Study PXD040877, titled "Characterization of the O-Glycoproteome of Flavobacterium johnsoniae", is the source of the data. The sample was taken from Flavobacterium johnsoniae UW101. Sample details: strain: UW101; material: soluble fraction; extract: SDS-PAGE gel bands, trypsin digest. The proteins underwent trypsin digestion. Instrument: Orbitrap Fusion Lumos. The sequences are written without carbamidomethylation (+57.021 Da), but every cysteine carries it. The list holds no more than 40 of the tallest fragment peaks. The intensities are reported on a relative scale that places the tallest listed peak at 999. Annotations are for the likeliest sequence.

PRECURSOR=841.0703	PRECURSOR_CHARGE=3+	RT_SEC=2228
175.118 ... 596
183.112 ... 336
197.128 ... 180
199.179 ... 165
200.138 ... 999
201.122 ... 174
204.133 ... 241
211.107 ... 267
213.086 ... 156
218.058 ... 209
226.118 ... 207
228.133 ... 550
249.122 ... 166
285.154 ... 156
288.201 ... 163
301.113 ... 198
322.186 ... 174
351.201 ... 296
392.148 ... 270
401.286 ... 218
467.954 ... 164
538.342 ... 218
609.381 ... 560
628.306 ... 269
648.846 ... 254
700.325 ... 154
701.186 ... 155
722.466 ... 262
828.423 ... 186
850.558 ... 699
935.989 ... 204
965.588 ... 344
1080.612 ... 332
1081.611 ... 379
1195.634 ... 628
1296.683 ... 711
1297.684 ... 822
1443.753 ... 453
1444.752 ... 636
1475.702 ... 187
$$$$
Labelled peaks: y1+ +R = 175.12, y2+ +I = 288.20, y3+ +I = 401.29, y4+ +H = 538.34, y5+ +A = 609.38, y6+ +L = 722.47, y7+ +K = 850.56, y8+ +D = 965.59, y9+ +D = 1080.61, y10+ +N[+0.9840] = 1195.63, y11+ +T = 1296.68, y11++ = 648.85, y12+ +F = 1443.75, b2+ +NL = 228.13, b3+ +G = 285.15, b2-NH3+ = 211.11, a2+ = 200.14, GC internal = 218.06, FT internal = 249.12, DGGA internal = 301.11, LAH internal = 322.19, y9+ 13C = 1081.61, y11+ 13C = 1297.68, y12+ 13C = 1444.75
Candidates:
1. NLGCYGDGGAIFTN[+0.9840]DDKLAHIIR: 98%
Molecular formula: C109H169N31O36S
Precursor error: -7.0 ppm
Bonds covered: 14 of 22
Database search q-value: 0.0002
Protein: DegT/DnrJ/EryC1/StrS aminotransferase (Fjoh_1727, A5FJ51)
Organism: Flavobacterium johnsoniae
Neutral mass: 2520.189 Da
Residues the ladder does not order: N1-L2, C4-I11